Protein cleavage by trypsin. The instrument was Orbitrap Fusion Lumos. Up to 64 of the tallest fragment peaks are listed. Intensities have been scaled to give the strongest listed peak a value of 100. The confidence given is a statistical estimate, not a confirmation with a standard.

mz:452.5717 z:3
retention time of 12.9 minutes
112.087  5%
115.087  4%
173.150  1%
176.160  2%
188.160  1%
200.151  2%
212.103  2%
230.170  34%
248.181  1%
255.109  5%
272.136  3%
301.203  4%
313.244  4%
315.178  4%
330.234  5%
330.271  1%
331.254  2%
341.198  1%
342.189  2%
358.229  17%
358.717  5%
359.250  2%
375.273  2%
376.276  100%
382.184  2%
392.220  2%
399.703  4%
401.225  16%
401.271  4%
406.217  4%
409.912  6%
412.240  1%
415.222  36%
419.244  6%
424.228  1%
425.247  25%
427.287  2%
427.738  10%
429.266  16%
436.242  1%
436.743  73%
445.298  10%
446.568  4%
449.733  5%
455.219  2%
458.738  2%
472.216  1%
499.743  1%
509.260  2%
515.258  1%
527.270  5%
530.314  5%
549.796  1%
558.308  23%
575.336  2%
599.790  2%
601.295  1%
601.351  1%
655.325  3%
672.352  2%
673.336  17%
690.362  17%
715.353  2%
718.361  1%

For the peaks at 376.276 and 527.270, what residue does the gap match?
For a gap of 150.994, the match is cysteine (C) with trioxidation, with residue mass 150.994.

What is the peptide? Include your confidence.
(tmt)-QAEDRC(triox)K(tmt)
Match confidence: 90%

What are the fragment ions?
imm R-NH3: 112.087
whole tag: 230.170
internal DR: 272.136
a1: 330.234
y3²⁺: 342.189
b1: 358.229
y1-NH3: 359.250
y1: 376.276
y4²⁺: 399.703
a2: 401.271
b5-H2O²⁺: 406.217
b2-NH3: 412.240
b5²⁺: 415.222
b2: 429.266
p-H2O³⁺: 446.568
y5-H2O²⁺: 455.219
internal AEDR: 472.216
y6²⁺: 499.743
y2-H2O: 509.260
y2: 527.270
a3: 530.314
b3: 558.308
b4-H2O: 655.325
b4: 673.336

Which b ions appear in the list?
b1, b2, b3, b4 and b5.

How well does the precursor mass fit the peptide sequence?
Expected m/z 452.5712; deviation +1.2 ppm.

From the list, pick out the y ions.
y1, y2, y3, y4 and y6.

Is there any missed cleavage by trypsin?
1 in total, after R5.